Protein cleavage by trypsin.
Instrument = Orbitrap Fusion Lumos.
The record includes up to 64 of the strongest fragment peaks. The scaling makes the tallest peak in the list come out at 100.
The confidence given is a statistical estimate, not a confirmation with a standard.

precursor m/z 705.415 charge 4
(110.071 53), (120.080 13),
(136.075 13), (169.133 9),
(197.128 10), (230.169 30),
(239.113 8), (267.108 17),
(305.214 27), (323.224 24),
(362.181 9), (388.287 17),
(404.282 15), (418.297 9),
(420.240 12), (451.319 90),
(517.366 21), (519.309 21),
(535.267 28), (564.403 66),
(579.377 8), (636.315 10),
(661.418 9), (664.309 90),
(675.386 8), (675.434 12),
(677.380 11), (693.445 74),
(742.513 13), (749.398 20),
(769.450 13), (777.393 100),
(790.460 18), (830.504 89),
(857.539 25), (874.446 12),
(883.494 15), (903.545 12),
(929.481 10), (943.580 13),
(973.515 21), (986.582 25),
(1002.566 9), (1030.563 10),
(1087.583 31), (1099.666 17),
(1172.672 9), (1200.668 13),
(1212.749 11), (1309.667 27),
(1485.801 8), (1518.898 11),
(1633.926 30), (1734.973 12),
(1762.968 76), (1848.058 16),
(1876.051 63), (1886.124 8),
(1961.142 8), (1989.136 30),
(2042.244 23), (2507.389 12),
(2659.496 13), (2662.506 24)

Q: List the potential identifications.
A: (+304.21)-DDEIPVLK(+304.21)DELIHELK(+304.21)
Reliability: firm, 99%

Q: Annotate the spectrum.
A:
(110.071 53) imm. H, (120.080 13) n/a,
(136.075 13) n/a, (169.133 9) internal PV-CO,
(197.128 10) internal PV, (230.169 30) n/a,
(239.113 8) internal HE-CO, (267.108 17) internal HE,
(305.214 27) intact tag, (323.224 24) n/a,
(362.181 9) n/a, (388.287 17) n/a,
(404.282 15) n/a, (418.297 9) n/a,
(420.240 12) b1, (451.319 90) y1,
(517.366 21) n/a, (519.309 21) n/a,
(535.267 28) b2, (564.403 66) y2,
(579.377 8) n/a, (636.315 10) a3,
(661.418 9) internal LK(+304.21)D, (664.309 90) b3,
(675.386 8) n/a, (675.434 12) y3-H2O,
(677.380 11) internal K(+304.21)DE, (693.445 74) y3,
(742.513 13) internal PVLK(+304.21), (749.398 20) a4,
(769.450 13) n/a, (777.393 100) b4,
(790.460 18) internal LK(+304.21)DE, (830.504 89) y4,
(857.539 25) internal PVLK(+304.21)D, (874.446 12) b5,
(883.494 15) n/a, (903.545 12) n/a,
(929.481 10) n/a, (943.580 13) y5,
(973.515 21) b6, (986.582 25) internal PVLK(+304.21)DE,
(1002.566 9) n/a, (1030.563 10) n/a,
(1087.583 31) n/a, (1099.666 17) n/a,
(1172.672 9) n/a, (1200.668 13) n/a,
(1212.749 11) n/a, (1309.667 27) n/a,
(1485.801 8) n/a, (1518.898 11) b8,
(1633.926 30) b9, (1734.973 12) a10,
(1762.968 76) b10, (1848.058 16) a11,
(1876.051 63) b11, (1886.124 8) n/a,
(1961.142 8) a12, (1989.136 30) b12,
(2042.244 23) y12, (2507.389 12) n/a,
(2659.496 13) n/a, (2662.506 24) n/a

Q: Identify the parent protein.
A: Eukaryotic translation initiation factor 5B (Eif5b, Q05D44), residues 949 to 964.

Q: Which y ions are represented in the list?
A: y1, y2, y3, y4, y5 and y12.

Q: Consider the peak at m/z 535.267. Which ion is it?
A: m/z 535.267 represents b2, namely the first 2 residues (DD), charge 1+.

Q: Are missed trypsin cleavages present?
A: missed=1; after K8.